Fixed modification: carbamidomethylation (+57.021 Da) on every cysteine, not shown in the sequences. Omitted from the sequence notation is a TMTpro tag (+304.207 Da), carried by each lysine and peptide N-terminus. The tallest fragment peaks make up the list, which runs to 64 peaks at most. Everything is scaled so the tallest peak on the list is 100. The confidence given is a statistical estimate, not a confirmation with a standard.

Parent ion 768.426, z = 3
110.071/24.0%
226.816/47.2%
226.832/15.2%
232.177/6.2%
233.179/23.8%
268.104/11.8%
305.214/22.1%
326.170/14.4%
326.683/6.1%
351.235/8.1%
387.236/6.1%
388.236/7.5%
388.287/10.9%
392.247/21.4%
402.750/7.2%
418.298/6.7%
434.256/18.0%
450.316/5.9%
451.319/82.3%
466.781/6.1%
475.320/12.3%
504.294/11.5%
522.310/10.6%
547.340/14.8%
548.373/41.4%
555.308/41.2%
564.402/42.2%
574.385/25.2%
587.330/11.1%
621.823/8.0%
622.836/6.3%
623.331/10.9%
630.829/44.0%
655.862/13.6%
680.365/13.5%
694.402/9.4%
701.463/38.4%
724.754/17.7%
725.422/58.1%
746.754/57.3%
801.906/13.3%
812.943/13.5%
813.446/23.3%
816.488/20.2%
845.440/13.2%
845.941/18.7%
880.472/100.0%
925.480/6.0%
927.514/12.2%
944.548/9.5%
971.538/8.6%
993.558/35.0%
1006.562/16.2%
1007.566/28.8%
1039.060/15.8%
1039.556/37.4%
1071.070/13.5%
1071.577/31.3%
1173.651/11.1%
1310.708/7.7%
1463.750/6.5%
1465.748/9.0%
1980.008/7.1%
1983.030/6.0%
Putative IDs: no peptide assigned
Measured neutral mass: 2302.256 Da

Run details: Digestion: trypsin. Data acquired on Orbitrap Fusion Lumos.